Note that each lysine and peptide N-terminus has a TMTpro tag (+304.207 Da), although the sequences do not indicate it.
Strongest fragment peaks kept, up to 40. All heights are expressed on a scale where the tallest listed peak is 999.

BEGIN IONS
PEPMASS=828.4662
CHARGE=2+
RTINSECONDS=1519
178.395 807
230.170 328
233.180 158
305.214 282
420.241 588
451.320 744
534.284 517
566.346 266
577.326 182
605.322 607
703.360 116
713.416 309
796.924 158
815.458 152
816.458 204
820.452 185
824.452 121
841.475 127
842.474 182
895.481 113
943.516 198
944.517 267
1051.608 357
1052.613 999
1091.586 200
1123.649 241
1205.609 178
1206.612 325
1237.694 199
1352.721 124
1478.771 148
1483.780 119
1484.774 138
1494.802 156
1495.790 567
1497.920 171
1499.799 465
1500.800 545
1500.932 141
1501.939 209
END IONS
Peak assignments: y1 = 451.320 | y2 = 566.346 | y3 = 713.416 | y4 = 841.475 | y6 = 1051.608 | b1 = 420.241 | b2 = 534.284 | b3 = 605.322 | b5 = 815.458 | b6 = 943.516 | b8 = 1205.609 | y4-NH3 = 824.452 | a3 = 577.326 | whole tag = 305.214
Best hit: DNAPLQFDK, 99%
Modified residues: only the fixed ones | Formula: C62[13C]14H120N14[15N]4O22 | Precursor error: +0.2 ppm | Cleavages seen: 7 of 8 | Species: Saccharomyces cerevisiae | Neutral mass: 1654.918 Da | Order not fixed by the main ion series: P4-L5

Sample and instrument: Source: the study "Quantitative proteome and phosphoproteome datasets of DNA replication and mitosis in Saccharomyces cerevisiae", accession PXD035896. The sample under study is from Saccharomyces cerevisiae. The digesting enzyme was trypsin. Precursor fragmentation: HCD.